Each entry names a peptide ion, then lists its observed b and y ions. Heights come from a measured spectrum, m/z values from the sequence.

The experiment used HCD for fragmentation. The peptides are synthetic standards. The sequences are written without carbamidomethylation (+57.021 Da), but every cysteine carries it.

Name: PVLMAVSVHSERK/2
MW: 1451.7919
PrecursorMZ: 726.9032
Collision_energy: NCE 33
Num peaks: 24
147.113 7 y1
197.128 100 b2
303.214 11 y2
310.213 82 b3
421.728 2 y7++
441.253 18 b4
471.262 2 y8++
506.780 7 y9++
512.290 33 b5
519.289 18 y4
572.301 14 y10++
611.359 11 b6
628.843 44 y11++
653.850 4 b12++
656.347 30 y5
678.377 7 y12++
698.391 5 b7
755.416 16 y6
842.448 70 y7
941.516 46 y8
1012.553 61 y9
1143.594 50 y10
1256.678 38 y11
1355.746 3 y12

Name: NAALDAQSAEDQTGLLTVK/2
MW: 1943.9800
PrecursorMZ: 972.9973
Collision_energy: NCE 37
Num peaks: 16
147.113 18 y1
186.087 100 b2
246.181 17 y2
257.124 94 b3
347.229 18 y3
370.208 5 b4
460.313 16 y4
485.235 6 b5
630.419 20 y6
731.466 18 y7
974.552 11 y9
1103.594 9 y10
1174.631 7 y11
1261.663 19 y12
1575.786 7 y15
1688.870 5 y16

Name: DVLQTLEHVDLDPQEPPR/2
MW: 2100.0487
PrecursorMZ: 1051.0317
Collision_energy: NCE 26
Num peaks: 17
175.119 7 y1
369.224 33 y3
723.378 100 y6
823.413 7 y14++
838.405 7 y7
887.442 10 y15++
936.479 10 b8
943.984 7 y16++
951.489 7 y8
993.518 10 y17++
1035.547 13 b9
1066.516 17 y9
1150.574 10 b10
1165.585 7 y10
1263.658 3 b11
1302.644 10 y11
1378.685 27 b12

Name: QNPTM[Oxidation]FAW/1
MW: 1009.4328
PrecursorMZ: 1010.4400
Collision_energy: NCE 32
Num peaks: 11
205.097 18 y1
243.109 55 b2
276.134 20 y2
340.162 24 b3
423.203 39 y3
441.209 18 b4
570.238 51 y4
588.245 20 b5
735.313 30 b6
768.339 100 y6
806.350 28 b7